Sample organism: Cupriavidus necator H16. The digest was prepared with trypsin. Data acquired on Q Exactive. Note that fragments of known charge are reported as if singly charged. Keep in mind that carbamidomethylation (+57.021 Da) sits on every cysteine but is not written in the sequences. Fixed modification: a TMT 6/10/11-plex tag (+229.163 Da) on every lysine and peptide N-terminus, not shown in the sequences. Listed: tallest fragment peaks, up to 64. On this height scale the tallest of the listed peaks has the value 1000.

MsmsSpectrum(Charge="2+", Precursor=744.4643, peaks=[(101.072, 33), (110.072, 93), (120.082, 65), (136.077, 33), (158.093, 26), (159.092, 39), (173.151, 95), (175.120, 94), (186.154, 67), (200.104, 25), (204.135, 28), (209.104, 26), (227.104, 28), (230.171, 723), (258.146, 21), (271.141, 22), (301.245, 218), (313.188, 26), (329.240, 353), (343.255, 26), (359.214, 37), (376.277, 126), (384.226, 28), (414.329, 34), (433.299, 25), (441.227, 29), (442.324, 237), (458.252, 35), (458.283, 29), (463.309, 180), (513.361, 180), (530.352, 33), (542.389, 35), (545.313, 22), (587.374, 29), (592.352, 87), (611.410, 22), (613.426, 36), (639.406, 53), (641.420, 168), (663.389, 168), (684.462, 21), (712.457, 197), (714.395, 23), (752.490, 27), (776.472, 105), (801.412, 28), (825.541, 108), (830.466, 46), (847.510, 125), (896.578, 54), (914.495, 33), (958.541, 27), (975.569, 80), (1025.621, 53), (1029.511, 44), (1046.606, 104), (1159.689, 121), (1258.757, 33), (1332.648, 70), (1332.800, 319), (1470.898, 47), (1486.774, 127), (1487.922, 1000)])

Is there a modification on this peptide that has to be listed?
No.

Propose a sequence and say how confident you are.
VLAQAIAESK (secure, 99%)

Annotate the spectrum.
376.277: y1; 463.309: y2; 592.352: y3; 663.389: y4; 776.472: y5; 847.510: y6; 975.569: y7; 1046.606: y8; 1159.689: y9; 329.240: b1; 442.324: b2; 513.361: b3; 641.420: b4; 712.457: b5; 825.541: b6; 896.578: b7; 1025.621: b8; 958.541: y7-NH3; 301.245: a1; 414.329: a2; 613.426: a4; 684.462: a5; 1487.922: p; 200.104: internal AQ; 271.141: internal AQA; 313.188: internal LAQ; 384.226: internal LAQA; 101.072: immonium Q; 230.171: whole tag

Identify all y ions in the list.
y1, y2, y3, y4, y5, y6, y7, y8 and y9.

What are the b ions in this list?
b1, b2, b3, b4, b5, b6, b7 and b8.

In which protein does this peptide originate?
Phosphoglycerate kinase, chromosomal (cbbKC, P50319), residues 350 to 359; number of other genes with the same peptide: 2.

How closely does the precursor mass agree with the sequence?
m/z calculated: 744.4635. Resulting error: +1.1 ppm.